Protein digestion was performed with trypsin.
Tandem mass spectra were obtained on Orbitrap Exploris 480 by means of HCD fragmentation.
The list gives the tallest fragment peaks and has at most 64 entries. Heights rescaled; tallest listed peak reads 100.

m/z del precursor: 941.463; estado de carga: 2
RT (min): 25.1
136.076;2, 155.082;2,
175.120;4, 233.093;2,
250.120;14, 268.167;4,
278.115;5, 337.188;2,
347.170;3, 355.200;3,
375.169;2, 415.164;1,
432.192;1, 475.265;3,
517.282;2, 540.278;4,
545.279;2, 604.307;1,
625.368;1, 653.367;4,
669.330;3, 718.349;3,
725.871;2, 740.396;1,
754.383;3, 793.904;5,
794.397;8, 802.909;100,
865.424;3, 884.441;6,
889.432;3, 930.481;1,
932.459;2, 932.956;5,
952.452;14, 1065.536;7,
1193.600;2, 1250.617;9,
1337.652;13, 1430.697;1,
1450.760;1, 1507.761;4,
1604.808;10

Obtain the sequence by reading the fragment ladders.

Charge 2+ and m/z 941.463 put the neutral mass of the precursor at 1880.911 Da.

y series, C-terminal residue first, counted from water plus a proton (19.018):
y1 175.120: +156.102 = R
y3 347.170: +172.050 = a gap that could be D + G
y4 475.265: +128.095 = K
y5 604.307: +129.042 = E
y6 718.349: +114.042 = N
y7 865.424: +147.075 = F
y8 952.452: +87.028 = S
y9 1065.536: +113.084 = L/I
y10 1193.600: +128.064 = Q
y11 1250.617: +57.017 = G
y12 1337.652: +87.035 = S
y14 1507.761: +170.109 = a gap that could be A + V, or G + L/I
y15 1604.808: +97.047 = P
The gap from the last y ion to the whole peptide (MH+) is 277.11, which corresponds to a gap that could be N + Y

Here is the b series, read from the N-terminus and starting from a proton (1.007):
b2 278.115: +277.108 = a gap that could be N + Y
b3 375.169: +97.054 = P
b4 432.192: +57.023 = G
b5 545.279: +113.087 = L/I
b 930.481: +385.202 = a gap (residues unknown)

Sequence with mass gaps: {277.108}PGLSGQLSFNEK{172.050}R. Leu and Ile weigh the same, so both are written L.

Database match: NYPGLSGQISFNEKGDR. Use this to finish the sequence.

- NY: calculated 277.106, observed 277.108
- GD: calculated 172.048, observed 172.050
Calculated mass 1880.902 Da; observed 1880.911 Da.

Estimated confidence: 0.99
Peak annotations:
* 136.076 = imm. Y
* 155.082 = internal-PG
* 175.120 = y1
* 250.120 = a2
* 268.167 = internal-PGL
* 278.115 = b2
* 347.170 = y3
* 355.200 = internal-PGLS
* 375.169 = b3
* 415.164 = b4-NH3
* 432.192 = b4
* 475.265 = y4
* 517.282 = a5
* 540.278 = internal-PGLSGQ
* 545.279 = b5
* 604.307 = y5
* 669.330 = y12²⁺
* 718.349 = y6
* 725.871 = y13²⁺
* 754.383 = y14²⁺
* 793.904 = y15-H2O²⁺
* 794.397 = y15-NH3²⁺
* 802.909 = y15²⁺
* 865.424 = y7
* 884.441 = y16²⁺
* 930.481 = b9
* 932.459 = precursor-H2O²⁺
* 932.956 = precursor-NH3²⁺
* 952.452 = y8
* 1065.536 = y9
* 1193.600 = y10
* 1250.617 = y11
* 1337.652 = y12
* 1507.761 = y14
* 1604.808 = y15